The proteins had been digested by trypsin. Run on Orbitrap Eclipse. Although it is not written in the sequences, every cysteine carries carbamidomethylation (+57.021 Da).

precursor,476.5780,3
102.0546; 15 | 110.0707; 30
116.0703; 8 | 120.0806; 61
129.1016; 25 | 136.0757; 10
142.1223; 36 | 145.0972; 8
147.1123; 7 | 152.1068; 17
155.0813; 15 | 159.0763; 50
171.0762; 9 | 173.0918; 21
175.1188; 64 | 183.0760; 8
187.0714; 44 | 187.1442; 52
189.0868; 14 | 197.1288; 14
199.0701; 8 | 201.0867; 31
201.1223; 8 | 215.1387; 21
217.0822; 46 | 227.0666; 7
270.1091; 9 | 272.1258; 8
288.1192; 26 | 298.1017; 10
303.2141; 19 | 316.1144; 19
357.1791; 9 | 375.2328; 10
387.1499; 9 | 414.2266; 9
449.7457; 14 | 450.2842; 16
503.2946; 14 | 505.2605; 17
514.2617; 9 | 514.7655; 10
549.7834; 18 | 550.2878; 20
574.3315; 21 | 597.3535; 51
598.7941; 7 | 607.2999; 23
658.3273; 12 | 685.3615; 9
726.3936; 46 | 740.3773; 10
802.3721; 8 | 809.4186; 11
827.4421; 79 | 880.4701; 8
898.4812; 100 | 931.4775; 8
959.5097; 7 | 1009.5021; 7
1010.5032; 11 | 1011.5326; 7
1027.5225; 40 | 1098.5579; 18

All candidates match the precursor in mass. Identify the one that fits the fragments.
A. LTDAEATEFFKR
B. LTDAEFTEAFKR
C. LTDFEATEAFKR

Answer: A
b and y ions matched to peaks: 15 for A, 11 for B and 7 for C.

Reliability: 0.99
Interpreted peaks:
- y(1)+, 175.1188
- y(2)+, 303.2141
- y(3)+, 450.2842
- y(4)+, 597.3535
- y(5)+, 726.3936
- y(6)+, 827.4421
- y(6)++, 414.2266
- y(7)+, 898.4812
- y(7)++, 449.7457
- y(8)+, 1027.5225
- y(8)++, 514.2617
- y(9)+, 1098.5579
- y(9)++, 549.7834
- y(10)++, 607.2999
- b(2)+, 215.1387
- y(7)-H2O+, 880.4701
- y(8)-H2O+, 1009.5021
- y(8)-NH3+, 1010.5032
- y(8)-H2O++, 505.2605
- b(2)-H2O+, 197.1288
- a(2)+, 187.1442
- internal AT-CO, 145.0972
- internal AT-H2O, 155.0813
- internal DA-CO, 159.0763
- internal AT, 173.0918
- internal AE-H2O, 183.0760
- internal DA, 187.0714
- internal TD-CO, 189.0868
- internal TD-H2O, 199.0701
- internal AE, 201.0867
- internal TD, 217.0822
- internal TDA-H2O, 270.1091
- internal AEA, 272.1258
- internal TDA, 288.1192
- internal DAE-H2O, 298.1017
- internal DAE, 316.1144
- internal DAEA, 387.1499
- immonium E, 102.0546
- immonium F, 120.0806
- y(8)++ isotope, 514.7655
- y(9)++ isotope, 550.2878